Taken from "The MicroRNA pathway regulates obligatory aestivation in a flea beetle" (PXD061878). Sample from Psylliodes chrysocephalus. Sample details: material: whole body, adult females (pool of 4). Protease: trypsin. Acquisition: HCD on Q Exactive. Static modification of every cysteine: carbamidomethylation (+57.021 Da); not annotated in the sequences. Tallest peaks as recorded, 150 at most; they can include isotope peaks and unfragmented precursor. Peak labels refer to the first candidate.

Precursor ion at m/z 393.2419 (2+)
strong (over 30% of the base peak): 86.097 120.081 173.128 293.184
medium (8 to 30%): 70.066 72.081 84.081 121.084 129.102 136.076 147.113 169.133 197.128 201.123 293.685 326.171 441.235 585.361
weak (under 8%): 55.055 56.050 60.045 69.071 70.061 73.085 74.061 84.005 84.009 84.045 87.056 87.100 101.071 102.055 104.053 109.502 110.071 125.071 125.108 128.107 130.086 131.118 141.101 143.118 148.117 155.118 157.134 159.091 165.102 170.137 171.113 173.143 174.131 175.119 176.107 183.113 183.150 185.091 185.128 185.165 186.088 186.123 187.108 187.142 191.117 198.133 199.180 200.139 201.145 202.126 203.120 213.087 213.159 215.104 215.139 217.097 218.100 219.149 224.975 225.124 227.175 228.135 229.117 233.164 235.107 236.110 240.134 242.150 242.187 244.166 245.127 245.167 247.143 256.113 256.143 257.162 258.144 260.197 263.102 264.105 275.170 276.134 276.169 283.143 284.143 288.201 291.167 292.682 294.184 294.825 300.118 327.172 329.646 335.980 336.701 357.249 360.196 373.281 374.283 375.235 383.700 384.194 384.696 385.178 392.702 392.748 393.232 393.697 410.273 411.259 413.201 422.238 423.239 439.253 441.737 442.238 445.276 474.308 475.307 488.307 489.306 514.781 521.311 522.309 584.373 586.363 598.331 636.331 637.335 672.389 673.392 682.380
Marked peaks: 147.113 -> y1+, 260.197 -> y2+, 373.281 -> y3+, 488.307 -> y4+, 585.361 -> y5+, 293.184 -> y5++, 672.389 -> y6+, 336.701 -> y6++, 201.123 -> b2+, 413.201 -> b4+, 129.102 -> y1-H2O+, 130.086 -> y1-NH3+, 242.187 -> y2-H2O+, 183.113 -> b2-H2O+, 173.128 -> a2+, 185.091 -> SP internal, 199.180 -> LL-CO internal, 213.087 -> PD internal, 227.175 -> LL internal, 229.117 -> DL internal, 300.118 -> SPD internal, 326.171 -> PDL internal, 439.253 -> PDLL internal, 60.045 -> imm(S), 70.066 -> imm(P), 84.081 -> imm(K-NH3), 86.097 -> imm(L/I), 87.100 -> imm(L/I) isotope, 148.117 -> y1+ isotope, 174.131 -> a2+ isotope, 202.126 -> b2+ isotope, 293.685 -> y5++ isotope, 294.184 -> y5++ 2nd isotope, 327.172 -> PDL internal isotope, 374.283 -> y3+ isotope, 489.306 -> y4+ isotope, 586.363 -> y5+ isotope, 673.392 -> y6+ isotope
Top candidate: LSPDLLK
Conf.: firm
Mods: none
Monoisotopic mass: 784.4695 Da
Intensity explained: 57%
Taxon: Psylliodes chrysocephalus